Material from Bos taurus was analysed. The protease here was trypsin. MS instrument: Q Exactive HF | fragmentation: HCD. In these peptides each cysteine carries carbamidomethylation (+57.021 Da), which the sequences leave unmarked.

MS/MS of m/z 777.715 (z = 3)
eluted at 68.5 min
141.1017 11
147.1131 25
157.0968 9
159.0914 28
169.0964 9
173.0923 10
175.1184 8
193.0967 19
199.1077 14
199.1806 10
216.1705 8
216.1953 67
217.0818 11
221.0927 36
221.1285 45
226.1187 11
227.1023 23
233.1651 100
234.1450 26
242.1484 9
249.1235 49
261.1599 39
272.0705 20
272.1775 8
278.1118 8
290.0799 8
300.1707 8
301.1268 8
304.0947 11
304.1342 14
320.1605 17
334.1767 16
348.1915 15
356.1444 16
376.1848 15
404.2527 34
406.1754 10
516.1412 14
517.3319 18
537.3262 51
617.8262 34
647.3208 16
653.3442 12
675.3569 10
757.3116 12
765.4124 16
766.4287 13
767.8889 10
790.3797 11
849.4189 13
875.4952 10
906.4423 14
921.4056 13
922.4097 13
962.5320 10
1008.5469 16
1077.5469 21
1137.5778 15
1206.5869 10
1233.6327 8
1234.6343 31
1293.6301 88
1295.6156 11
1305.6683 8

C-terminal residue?
Lysine (K).

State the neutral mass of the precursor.
2330.123 Da; that is (m/z − 1.00728) times 3.

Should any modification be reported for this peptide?
No.

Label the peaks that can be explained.
147.1131 → y1
159.0914 → Imm-W
193.0967 → a2
221.0927 → b2
242.1484 → int. GAL
334.1767 → b3
406.1754 → int. NYGA
537.3262 → y4
647.3208 → y10++
757.3116 → int. PQTWED
767.8889 → y13++
849.4189 → y14++
906.4423 → y15++
1137.5778 → y18++
1293.6301 → y10

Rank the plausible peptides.
GYIWNYGALPQTWEDPHRK (0.99)

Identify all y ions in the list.
y1, y4, y10, y13, y14, y15 and y18.